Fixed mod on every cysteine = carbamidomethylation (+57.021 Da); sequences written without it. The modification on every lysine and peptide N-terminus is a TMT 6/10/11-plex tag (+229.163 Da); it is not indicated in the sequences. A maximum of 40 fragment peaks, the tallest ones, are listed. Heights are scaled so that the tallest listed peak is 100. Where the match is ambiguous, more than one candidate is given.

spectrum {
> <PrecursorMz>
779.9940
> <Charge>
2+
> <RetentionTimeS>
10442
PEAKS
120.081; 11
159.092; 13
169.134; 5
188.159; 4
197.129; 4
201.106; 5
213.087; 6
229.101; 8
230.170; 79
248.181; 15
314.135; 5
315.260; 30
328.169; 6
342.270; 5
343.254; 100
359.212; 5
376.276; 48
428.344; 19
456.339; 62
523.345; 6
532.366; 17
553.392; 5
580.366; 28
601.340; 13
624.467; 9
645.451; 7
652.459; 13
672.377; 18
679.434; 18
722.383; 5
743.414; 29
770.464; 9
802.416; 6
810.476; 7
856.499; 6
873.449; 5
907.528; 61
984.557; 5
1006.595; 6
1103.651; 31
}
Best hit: LIPVPMVGFK
Certainty: 0.99
Modified residues: only the fixed ones; Formula: C70[13C]8H129N13[15N]2O15S; Monoisotopic mass: 1557.9722 Da; Precursor mass error: +0.8 ppm; Order not fixed by the main ion series: none
Interpreted peaks:
376.276,y(1) +K
523.345,y(2) +F
580.366,y(3) +G
679.434,y(4) +V
810.476,y(5) +M
907.528,y(6) +P
1006.595,y(7) +V
1103.651,y(8) +P
343.254,b(1) +L
456.339,b(2) +I
553.392,b(3) +P
652.459,b(4) +V
315.260,a(1)
428.344,a(2)
624.467,a(4)
169.134,internal PV-CO
197.129,internal PV
201.106,internal PM-CO
229.101,internal PM
328.169,internal VPM
120.081,Imm-F
230.170,cleaved tag

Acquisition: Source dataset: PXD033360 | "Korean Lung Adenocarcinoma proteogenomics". The sample was taken from Homo sapiens. Recorded for this sample: material: lung tissue; clinical group: never-smoker lung adenocarcinoma without EGFR or ALK alteration; extract: tryptic peptides, high-pH reversed-phase fraction, global proteome; fraction: 14. Digestion: trypsin. The instrument was Q Exactive, and the fragmentation method was HCD.